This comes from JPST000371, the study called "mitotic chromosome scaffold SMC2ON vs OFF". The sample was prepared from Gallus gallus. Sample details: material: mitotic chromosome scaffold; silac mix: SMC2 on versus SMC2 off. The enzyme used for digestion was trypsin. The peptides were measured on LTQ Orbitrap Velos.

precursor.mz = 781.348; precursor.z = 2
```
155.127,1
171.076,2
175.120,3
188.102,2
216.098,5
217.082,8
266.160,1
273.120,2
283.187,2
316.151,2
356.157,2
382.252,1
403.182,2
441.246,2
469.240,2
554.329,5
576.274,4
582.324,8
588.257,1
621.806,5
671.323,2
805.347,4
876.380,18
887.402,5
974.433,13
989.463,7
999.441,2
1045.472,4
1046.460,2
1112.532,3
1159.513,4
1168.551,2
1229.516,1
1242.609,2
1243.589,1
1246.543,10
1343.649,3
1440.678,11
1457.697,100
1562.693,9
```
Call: TDVSNASSEC(cam)EVQK(+8) (0.99)
Matched intensity: 23% | Bonds covered: 10 of 13 | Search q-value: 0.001 | From protein: Nucleolar protein 8 (NOL8, A0A8V1A7W3) | Protein positions: 737-750
Assigned peaks:
  155.13 y1
  217.08 b2
  266.16 y2-NH3
  273.12 int. SNA
  283.19 y2
  316.15 b3
  382.25 y3
  403.18 b4
  588.26 b6
  671.32 y5
  887.40 y7
  974.43 y8
  1045.47 y9
  1159.51 y10
  1229.52 y11-NH3
  1246.54 y11